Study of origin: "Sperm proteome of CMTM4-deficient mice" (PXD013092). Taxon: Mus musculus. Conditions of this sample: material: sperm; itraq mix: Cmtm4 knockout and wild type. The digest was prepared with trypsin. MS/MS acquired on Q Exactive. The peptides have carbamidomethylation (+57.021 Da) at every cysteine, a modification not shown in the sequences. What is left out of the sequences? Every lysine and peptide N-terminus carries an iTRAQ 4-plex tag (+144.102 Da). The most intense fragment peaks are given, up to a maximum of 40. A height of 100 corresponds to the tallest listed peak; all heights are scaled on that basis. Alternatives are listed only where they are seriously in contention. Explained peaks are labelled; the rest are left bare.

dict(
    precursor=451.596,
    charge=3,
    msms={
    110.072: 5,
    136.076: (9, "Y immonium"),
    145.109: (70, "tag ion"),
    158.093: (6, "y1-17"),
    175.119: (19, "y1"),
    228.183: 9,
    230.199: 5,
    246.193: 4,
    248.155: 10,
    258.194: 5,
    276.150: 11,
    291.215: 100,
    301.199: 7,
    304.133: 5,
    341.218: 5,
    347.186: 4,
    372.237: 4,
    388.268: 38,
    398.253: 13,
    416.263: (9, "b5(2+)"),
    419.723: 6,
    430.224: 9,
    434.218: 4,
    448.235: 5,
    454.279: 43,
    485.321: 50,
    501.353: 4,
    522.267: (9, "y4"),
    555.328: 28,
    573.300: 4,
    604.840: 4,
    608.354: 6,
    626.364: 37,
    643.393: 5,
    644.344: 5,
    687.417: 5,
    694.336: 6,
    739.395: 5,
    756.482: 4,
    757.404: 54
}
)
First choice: VSEVKPSYR
Estimated probability: 90%
Molecular formula: C55[13C]6H101N15[15N]2O17
Explained intensity: 19%
Bond coverage: 2 of 8
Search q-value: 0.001
Protein: Transcriptional regulator protein Pur-beta (Purb, O35295)
Location: 259-267
Protein's organism: Mus musculus
Observed mass: 1351.766 Da
Residues whose order the peaks leave open: V1-K5, P6-Y8